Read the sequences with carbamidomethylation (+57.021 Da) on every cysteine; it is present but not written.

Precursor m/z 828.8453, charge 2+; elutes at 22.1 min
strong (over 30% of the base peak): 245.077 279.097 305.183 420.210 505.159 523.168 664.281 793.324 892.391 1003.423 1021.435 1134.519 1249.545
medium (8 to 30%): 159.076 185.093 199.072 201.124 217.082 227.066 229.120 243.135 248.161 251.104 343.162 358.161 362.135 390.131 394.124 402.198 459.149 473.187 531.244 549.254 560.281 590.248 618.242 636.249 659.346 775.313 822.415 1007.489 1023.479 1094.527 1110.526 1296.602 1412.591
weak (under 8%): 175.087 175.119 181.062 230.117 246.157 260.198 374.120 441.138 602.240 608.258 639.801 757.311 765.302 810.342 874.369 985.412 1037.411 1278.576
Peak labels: 248.16 [y2 +TK], 305.18 [y3 +G], 420.21 [y4 +N(deam)], 549.25 [y5 +E], 664.28 [y6 +D], 793.32 [y7 +E], 892.39 [y8 +V], 1021.44 [y9 +E], 1134.52 [y10 +I], 1249.55 [y11 +D], 245.08 [b2 +ED], 523.17 [b4 +YD], 636.25 [b5 +I], 765.30 [b6 +E], 402.20 [y4-H2O], 531.24 [y5-H2O], 775.31 [y7-H2O], 1003.42 [y9-H2O], 227.07 [b2-H2O], 390.13 [b3-H2O], 505.16 [b4-H2O], 618.24 [b5-H2O], 217.08 [a2], 608.26 [a5], 159.08 [GT internal], 201.12 [DI-CO internal], 229.12 [DI internal], 243.14 [IE internal], 251.10 [DY-CO internal], 279.10 [DY internal], 358.16 [DIE internal], 374.12 [EDE internal], 394.12 [DYD internal], 473.19 [EVED internal]
Best hit: EDYDIEVEDEN(deam)GTK
Certainty: almost certain
PTMs: deamidation on N11
Monoisotopic mass: 1655.6686 Da
Mass error: +4.5 ppm
Intensity explained: 74%
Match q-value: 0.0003

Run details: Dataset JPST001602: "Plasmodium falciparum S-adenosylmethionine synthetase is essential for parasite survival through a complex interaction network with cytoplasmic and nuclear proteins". The sample: organism: Plasmodium falciparum; strain: NF54; extract: streptavidin pull-down of biotinylated proteins; method: nanoLC-MS/MS Orbitrap Exploris 480 DDA positive mode. Enzyme: trypsin. The spectra were recorded with HCD fragmentation.